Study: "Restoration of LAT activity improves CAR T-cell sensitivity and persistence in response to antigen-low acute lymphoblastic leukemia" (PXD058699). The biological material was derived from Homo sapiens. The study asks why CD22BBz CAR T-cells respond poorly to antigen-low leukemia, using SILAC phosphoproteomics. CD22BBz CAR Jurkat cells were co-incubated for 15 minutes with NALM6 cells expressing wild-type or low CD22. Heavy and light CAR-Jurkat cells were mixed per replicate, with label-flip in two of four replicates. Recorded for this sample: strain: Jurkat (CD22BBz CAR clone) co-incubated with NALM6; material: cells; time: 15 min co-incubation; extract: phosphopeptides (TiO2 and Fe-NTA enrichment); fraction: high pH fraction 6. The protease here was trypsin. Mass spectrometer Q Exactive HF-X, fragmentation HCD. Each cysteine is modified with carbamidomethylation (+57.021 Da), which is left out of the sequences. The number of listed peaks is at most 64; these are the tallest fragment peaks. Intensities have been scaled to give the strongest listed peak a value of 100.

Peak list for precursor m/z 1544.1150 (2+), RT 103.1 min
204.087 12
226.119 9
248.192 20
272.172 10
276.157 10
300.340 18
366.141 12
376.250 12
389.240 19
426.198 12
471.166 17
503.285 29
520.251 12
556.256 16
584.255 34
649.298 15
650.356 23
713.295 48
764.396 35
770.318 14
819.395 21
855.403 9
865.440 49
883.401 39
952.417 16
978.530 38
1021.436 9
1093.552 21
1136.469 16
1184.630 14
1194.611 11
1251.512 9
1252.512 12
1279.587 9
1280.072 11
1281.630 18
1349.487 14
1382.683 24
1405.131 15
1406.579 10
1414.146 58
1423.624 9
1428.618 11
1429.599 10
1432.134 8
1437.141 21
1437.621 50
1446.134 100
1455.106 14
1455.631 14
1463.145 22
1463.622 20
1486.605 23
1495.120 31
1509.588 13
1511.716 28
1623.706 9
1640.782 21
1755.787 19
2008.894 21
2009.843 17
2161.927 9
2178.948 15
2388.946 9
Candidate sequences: {"M(ox)ADHLEGLS(ph)S(ph)DDEETSTDITNFNLEK": "confident"}
Precursor mass error: +5.4 ppm
Explained intensity: 47%
Backbone bonds with an ion: 19 of 25
Protein: PAX3- and PAX7-binding protein 1 (PAXBP1, Q9Y5B6)
Organism: Homo sapiens
Order taken from the database: M1-H4, S9-D11, E25-K26
Matched peaks:
276.157	y_2+
389.240	y_3+
503.285	y_4+
650.356	y_5+
764.396	y_6+
865.440	y_7+
978.530	y_8+
1093.552	y_9+
1194.611	y_10+
1281.630	y_11+
1382.683	y_12+
1511.716	y_13+
1640.782	y_14+
1755.787	y_15+
471.166	b_4+
584.255	b_5+
713.295	b_6+
770.318	b_7+
883.401	b_8+
520.251	b_5-CH4SO+
649.298	b_6-CH4SO+
952.417	b_9-H3PO4+
1349.487	b_12-H3PO4+
556.256	a_5+
855.403	a_8+
1495.120	prec-H3PO4++